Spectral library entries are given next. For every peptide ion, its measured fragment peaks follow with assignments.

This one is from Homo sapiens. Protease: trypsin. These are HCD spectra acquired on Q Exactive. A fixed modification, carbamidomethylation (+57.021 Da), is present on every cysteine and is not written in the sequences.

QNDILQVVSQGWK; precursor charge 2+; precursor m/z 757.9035
101.07 (I=31) = a_1
120.08 (I=39)
129.10 (I=27) = y_1-H2O
136.08 (I=25)
147.11 (I=22) = y_1
159.09 (I=23) = immonium W
198.09 (I=17)
201.12 (I=22)
225.10 (I=16) = b_2-H2O
226.08 (I=36) = b_2-NH3
242.15 (I=20) = int. LQ
243.11 (I=23) = b_2
333.19 (I=16) = y_2
340.13 (I=47) = b_3-H2O
341.11 (I=68) = b_3-NH3
341.22 (I=14) = int. LQV
343.16 (I=19) = int. NDI
358.14 (I=53) = b_3
390.21 (I=41) = y_3
408.19 (I=18)
409.17 (I=30)
426.20 (I=82)
453.21 (I=21) = b_4-H2O
454.19 (I=60) = b_4-NH3
471.22 (I=15) = b_4
501.25 (I=16) = y_4-NH3
518.27 (I=20) = y_4
521.08 (I=38)
567.28 (I=21) = b_5-NH3
605.31 (I=98) = y_5
694.35 (I=17) = b_6-H2O
704.37 (I=83) = y_6
748.90 (I=50) = prec-H2O(2+)
803.44 (I=84) = y_7
913.50 (I=18) = y_8-H2O
914.48 (I=43) = y_8-NH3
931.50 (I=82) = y_8
1044.59 (I=100) = y_9
1157.66 (I=21) = y_10
1272.70 (I=26) = y_11
Probability: 99%